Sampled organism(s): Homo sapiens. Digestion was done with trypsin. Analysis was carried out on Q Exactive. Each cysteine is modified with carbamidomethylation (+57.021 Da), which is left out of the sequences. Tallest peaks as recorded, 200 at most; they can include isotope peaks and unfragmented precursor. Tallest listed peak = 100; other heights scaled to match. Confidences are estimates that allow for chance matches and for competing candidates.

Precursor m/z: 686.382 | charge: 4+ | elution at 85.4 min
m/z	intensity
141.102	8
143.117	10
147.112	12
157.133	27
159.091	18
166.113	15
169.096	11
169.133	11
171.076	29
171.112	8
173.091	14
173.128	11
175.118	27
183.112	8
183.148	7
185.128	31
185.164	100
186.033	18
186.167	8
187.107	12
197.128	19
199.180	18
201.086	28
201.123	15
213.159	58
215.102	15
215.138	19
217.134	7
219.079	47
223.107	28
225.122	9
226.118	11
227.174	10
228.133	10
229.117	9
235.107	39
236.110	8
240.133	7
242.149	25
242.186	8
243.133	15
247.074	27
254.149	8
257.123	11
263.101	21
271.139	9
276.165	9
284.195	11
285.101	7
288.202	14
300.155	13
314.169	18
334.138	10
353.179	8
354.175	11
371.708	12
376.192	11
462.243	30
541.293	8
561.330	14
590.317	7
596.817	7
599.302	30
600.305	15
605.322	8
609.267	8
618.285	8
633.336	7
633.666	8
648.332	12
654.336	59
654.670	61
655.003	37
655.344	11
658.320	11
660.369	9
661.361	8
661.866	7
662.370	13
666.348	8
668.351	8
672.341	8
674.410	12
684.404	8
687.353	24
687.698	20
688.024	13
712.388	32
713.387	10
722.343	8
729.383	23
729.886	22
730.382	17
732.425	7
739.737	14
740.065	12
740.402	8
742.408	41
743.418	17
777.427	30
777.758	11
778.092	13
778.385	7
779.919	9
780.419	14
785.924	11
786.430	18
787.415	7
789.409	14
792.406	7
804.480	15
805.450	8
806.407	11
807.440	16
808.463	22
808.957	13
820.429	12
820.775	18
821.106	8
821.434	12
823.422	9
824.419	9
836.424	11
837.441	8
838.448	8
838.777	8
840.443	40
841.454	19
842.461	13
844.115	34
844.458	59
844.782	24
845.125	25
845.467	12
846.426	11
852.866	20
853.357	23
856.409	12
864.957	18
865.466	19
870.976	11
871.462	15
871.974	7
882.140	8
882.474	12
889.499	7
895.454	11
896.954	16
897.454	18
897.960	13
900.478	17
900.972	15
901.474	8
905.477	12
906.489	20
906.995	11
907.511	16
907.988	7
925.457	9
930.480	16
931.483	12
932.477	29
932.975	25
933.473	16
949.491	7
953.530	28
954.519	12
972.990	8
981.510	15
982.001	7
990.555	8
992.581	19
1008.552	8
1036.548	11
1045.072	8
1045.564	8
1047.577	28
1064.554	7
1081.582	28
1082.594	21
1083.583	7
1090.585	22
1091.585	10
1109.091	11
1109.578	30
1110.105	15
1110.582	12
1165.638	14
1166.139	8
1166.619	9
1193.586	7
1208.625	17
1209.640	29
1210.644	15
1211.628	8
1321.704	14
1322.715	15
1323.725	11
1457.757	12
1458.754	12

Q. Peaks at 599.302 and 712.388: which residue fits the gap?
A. The gap amounts to 113.086; the matching residue is leucine or isoleucine (L/I) at residue mass 113.084.

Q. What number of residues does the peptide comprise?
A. 23 residues in total.

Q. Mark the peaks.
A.
175.118: y1
276.165: y2
462.243: y3
599.302: y4
300.155: y4^2+
712.388: y5
840.443: y6
953.530: y7
1081.582: y8
541.293: y8^2+
1209.640: y9
605.322: y9^2+
1322.715: y10
1109.091: y18^2+
739.737: y18^3+
777.427: y19^3+
820.429: y20^3+
844.115: y21^3+
633.336: y21^4+
213.159: b2
284.195: b3
1321.704: b12
661.361: b12^2+
823.422: y6-NH3
1064.554: y8-NH3
596.817: y9-NH3^2+
907.511: y15-NH3^2+
185.164: a2
254.149: internal PGV
314.169: internal LAE
159.091: Imm-W
186.167: a2 13C
600.305: y4 13C
661.866: b12^2+ 13C
713.387: y5 13C
777.758: y19^3+ 13C
778.092: y19^3+ 13C2
1082.594: y8 13C
1210.644: y9 13C
1323.725: y10 13C

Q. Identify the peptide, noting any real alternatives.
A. VLAELEQERPGVVLQQLQLHWTR
Est. probability: 99%